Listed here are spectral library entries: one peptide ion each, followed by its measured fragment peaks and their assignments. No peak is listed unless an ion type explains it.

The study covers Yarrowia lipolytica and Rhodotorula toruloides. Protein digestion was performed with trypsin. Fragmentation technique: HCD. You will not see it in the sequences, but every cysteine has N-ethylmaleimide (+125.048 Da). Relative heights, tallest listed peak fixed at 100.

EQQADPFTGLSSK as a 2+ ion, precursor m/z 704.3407
mz=836.451 int=100 <y8>
mz=368.156 int=39 <b3-H2O>
mz=951.478 int=34 <y9>
mz=240.098 int=33 <b2-H2O>
mz=1022.513 int=33 <y10>
mz=1150.571 int=19 <y11>
mz=592.330 int=14 <y6>
mz=321.177 int=13 <y3>
mz=258.108 int=13 <b2>
mz=491.283 int=12 <y5>
mz=1133.549 int=10 <y11-NH3>
mz=439.194 int=10 <b4-H2O>
mz=315.130 int=10 <int. QAD>
mz=566.785 int=8 <y11-H2O(2+)>
mz=554.221 int=6 <b5-H2O>
mz=386.166 int=5 <b3>
mz=818.438 int=5 <y8-H2O>
mz=739.399 int=5 <y7>
mz=234.145 int=5 <y2>
mz=257.124 int=4 <int. QQ>
mz=418.729 int=4 <y8(2+)>
mz=1132.554 int=4 <y11-H2O>
mz=516.282 int=3 <int. PFTGL>
mz=630.816 int=3 <y12-H2O(2+)>
mz=241.081 int=3 <b2-NH3>
mz=200.102 int=3 <int. QA>
Reliability: very high, 99%

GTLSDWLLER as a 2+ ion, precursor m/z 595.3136
mz=918.466 int=100 <y7>
mz=831.434 int=44 <y6>
mz=716.407 int=39 <y5>
mz=1031.549 int=24 <y8>
mz=254.149 int=23 <b3-H2O>
mz=530.328 int=23 <y4>
mz=417.245 int=19 <y3>
mz=175.118 int=12 <y1>
mz=586.312 int=10 <prec-H2O(2+)>
mz=304.160 int=10 <y2>
mz=159.075 int=8 <b2>
mz=131.080 int=7 <a2>
mz=201.122 int=5 <int. LS>
mz=900.456 int=5 <y7-H2O>
mz=159.091 int=5 <immonium W>
mz=516.279 int=5 <y8(2+)>
mz=359.190 int=4 <b4>
mz=507.271 int=4 <y8-H2O(2+)>
mz=456.209 int=3 <b5-H2O>
mz=173.127 int=3 <int. LS-CO>
mz=141.065 int=3 <b2-H2O>
mz=298.139 int=3 <int. LSD-H2O>
mz=316.149 int=3 <int. LSD>
mz=502.230 int=3 <int. LSDW>
mz=642.289 int=2 <b6-H2O>
mz=755.373 int=2 <b7-H2O>
Reliability: very high, 99%

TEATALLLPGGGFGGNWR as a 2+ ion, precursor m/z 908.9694
mz=1004.467 int=100 <y10>
mz=1117.551 int=27 <y11>
mz=1230.636 int=16 <y12>
mz=682.376 int=11 <b7-H2O>
mz=569.292 int=9 <b6-H2O>
mz=700.386 int=8 <b7>
mz=1343.719 int=8 <y13>
mz=587.302 int=7 <b6>
mz=795.461 int=5 <b8-H2O>
mz=456.208 int=4 <b5-H2O>
mz=1414.759 int=3 <y14>
mz=474.218 int=3 <b5>
mz=813.471 int=3 <b8>
mz=385.170 int=3 <b4-H2O>
mz=987.444 int=2 <y10-NH3>
mz=302.134 int=2 <b3>
mz=231.096 int=2 <b2>
mz=850.392 int=2 <y8>
mz=399.259 int=2 <int. TALL>
mz=672.390 int=2 <a7>
mz=559.303 int=1 <a6>
mz=298.212 int=1 <int. ALL>
mz=589.283 int=1 <y5>
mz=357.212 int=1 <int. ATAL>
mz=403.181 int=1 <b4>
Reliability: very high, 99%